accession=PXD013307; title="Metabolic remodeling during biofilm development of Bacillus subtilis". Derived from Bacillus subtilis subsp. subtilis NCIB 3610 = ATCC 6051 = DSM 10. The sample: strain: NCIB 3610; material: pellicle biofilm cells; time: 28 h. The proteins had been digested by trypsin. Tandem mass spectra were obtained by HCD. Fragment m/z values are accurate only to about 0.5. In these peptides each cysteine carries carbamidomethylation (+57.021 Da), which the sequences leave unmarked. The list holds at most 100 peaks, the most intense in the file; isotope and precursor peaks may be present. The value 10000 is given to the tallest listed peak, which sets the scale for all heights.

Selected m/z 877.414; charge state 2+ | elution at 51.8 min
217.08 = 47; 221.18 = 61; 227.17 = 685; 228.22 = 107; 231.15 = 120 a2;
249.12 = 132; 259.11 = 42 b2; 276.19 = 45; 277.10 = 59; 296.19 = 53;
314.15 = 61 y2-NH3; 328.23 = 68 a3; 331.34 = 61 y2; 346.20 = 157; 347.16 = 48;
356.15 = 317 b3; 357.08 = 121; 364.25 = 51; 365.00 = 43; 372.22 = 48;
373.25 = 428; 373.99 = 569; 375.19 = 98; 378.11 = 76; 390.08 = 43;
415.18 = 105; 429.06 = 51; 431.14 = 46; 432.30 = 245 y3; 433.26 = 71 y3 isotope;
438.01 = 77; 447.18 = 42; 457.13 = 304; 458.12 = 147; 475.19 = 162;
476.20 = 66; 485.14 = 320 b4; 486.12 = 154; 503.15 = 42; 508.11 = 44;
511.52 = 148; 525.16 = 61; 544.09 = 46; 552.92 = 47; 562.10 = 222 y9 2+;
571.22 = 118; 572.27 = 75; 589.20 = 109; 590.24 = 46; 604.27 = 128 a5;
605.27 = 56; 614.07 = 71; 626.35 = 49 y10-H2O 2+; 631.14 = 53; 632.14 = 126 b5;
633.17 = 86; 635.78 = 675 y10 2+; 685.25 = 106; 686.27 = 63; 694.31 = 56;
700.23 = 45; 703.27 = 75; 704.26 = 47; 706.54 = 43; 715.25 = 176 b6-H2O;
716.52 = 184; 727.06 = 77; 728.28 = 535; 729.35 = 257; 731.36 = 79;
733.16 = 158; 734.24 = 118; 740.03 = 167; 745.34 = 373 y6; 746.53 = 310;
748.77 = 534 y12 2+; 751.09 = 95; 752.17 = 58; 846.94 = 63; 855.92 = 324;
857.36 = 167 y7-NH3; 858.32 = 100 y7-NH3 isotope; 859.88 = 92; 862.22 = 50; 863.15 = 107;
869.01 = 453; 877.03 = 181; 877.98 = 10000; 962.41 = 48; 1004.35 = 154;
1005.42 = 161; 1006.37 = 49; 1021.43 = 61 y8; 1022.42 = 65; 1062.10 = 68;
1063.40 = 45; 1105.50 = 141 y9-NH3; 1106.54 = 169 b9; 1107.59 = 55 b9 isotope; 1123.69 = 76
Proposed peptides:
1. (pyro)-QFPEFTFEPSETRR (secure)
Calculated mass: 1752.8107 Da | Explained intensity: 18% | Bonds covered: 9 of 13 | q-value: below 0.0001 | Protein match: Sulfate adenylyltransferase (sat, O34764) | Residues: 158-171 | Observed mass: 1752.813 Da | Residues whose order the peaks leave open: Q1-F2, F7-E8, S10-E11